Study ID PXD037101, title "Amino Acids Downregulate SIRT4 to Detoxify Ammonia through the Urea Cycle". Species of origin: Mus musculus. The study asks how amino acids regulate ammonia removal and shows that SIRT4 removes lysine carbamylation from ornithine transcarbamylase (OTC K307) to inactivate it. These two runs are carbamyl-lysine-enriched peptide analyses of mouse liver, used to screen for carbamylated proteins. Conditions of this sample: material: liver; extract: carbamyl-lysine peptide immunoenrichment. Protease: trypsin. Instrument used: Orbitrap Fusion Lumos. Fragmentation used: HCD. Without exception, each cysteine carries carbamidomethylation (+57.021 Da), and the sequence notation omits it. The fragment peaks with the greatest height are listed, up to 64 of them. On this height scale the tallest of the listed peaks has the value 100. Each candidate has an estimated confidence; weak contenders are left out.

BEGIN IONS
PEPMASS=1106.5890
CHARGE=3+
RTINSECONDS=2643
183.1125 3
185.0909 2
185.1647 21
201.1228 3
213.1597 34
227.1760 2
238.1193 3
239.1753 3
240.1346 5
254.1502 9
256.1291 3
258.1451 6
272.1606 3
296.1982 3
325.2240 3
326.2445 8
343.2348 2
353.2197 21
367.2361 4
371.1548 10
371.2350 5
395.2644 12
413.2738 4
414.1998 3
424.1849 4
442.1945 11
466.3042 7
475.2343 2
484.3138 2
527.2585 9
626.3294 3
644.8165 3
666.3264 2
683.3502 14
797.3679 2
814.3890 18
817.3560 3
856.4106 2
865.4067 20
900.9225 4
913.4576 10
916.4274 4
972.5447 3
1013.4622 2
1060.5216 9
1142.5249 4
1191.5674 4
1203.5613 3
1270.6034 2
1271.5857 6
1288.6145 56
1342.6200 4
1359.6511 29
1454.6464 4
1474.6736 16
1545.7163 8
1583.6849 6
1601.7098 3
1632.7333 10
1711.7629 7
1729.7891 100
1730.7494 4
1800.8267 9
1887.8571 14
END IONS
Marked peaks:
a2 185.1647
b2 213.1597
y2-H2O 258.1451
y3-H2O 371.2350
y4-H2O 484.3138
b9 972.5447
Likeliest peptide: IVVHMAHALKPGEFGLASICNGGGGASALLIEK, probability 0.60
Precursor neutral mass: 3316.745 Da